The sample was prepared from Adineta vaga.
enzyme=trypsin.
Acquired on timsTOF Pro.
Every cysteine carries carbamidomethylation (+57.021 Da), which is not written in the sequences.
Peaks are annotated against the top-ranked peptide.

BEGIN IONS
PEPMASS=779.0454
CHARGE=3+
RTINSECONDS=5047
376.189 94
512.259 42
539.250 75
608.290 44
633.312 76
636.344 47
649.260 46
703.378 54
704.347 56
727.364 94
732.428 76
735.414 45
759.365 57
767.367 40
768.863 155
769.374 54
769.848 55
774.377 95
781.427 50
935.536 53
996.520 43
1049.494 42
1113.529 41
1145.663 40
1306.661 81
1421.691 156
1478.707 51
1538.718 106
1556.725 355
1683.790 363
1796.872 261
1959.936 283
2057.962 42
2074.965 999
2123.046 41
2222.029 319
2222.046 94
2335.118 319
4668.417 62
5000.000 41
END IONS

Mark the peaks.
y5 633.312, y6 +A 704.347, y11 1306.661, y12 +D 1421.691, y13^2 +D 768.863, y14 +F 1683.790, y15 +I 1796.872, y16 +Y 1959.936, y17 +D 2074.965, y18 +F 2222.029, b3 +LFD 376.189, b4 +Y 539.250, p 2335.118

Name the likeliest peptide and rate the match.
LFDYIFDDRDFLAAYHASR
Confidence in the match: 0.99

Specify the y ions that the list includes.
y5, y6, y11, y12, y13, y14, y15, y16, y17 and y18.